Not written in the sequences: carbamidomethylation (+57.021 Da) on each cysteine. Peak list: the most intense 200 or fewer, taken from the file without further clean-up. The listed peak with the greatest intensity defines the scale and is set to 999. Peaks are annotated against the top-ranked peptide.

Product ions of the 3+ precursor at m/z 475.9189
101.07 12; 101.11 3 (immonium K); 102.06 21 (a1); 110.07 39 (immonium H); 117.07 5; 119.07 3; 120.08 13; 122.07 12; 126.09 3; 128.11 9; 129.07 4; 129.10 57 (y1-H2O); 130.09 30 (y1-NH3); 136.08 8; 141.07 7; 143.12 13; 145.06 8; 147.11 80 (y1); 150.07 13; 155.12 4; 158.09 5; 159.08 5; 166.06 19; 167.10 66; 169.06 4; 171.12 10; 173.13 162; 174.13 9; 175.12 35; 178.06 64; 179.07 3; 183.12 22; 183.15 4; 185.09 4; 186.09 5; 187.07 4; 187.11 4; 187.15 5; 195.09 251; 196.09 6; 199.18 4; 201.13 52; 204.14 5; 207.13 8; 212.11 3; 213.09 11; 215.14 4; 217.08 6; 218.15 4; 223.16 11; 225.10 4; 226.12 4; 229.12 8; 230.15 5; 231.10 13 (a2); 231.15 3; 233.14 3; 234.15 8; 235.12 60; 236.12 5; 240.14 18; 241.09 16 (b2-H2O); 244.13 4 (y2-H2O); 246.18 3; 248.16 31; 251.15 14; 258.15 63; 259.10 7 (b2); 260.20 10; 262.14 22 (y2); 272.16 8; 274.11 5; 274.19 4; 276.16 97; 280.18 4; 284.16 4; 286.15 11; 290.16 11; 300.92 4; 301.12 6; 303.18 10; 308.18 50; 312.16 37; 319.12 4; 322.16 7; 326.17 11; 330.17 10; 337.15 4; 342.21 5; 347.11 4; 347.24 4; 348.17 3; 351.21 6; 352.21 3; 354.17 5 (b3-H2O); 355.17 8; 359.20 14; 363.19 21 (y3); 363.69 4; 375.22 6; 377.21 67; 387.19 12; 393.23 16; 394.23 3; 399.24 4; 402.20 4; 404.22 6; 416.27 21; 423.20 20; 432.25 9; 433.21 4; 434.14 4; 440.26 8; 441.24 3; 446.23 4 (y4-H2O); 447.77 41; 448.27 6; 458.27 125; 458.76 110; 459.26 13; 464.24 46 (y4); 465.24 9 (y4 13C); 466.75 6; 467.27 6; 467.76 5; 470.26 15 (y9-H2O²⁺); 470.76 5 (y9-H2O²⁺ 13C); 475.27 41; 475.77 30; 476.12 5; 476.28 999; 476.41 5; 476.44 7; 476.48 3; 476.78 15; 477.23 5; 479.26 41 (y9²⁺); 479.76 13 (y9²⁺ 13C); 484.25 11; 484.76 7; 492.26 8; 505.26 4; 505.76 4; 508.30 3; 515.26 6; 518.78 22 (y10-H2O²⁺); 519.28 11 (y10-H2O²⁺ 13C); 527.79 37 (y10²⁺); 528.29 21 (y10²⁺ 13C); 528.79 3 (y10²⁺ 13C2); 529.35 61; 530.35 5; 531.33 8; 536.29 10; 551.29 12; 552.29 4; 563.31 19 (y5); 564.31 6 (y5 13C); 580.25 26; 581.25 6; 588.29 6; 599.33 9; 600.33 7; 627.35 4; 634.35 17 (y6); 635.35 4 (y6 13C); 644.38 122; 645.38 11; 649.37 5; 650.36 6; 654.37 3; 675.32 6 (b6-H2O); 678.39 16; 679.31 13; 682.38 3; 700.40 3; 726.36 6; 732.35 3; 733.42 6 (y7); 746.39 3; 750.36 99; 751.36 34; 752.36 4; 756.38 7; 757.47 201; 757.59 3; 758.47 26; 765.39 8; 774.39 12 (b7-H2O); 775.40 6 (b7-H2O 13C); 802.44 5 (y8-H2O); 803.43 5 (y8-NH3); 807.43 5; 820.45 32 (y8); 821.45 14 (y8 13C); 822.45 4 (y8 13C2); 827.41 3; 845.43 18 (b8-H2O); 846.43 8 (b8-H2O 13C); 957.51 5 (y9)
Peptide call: EEIPHSVAVTTDK
Match probability: 99%
Modifications: none
Elemental formula: C61H100N16O23
Calculated monoisotopic mass: 1424.7147 Da
Explained intensity: 15%
Bonds covered: 11 of 12
From protein: GTPase Era (era, A0A2X0PX26)
Location: 209-221
Precursor neutral mass: 1424.735 Da
Order not fixed by the main ion series: none

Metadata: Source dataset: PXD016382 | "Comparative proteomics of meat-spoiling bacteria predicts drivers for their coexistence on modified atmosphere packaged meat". Sample details: material: bacterial cells; medium: meat simulation medium; time: exponential growth phase. Proteins were digested with trypsin. The fragmentation method was HCD, and the measurements were made on Q Exactive HF-X.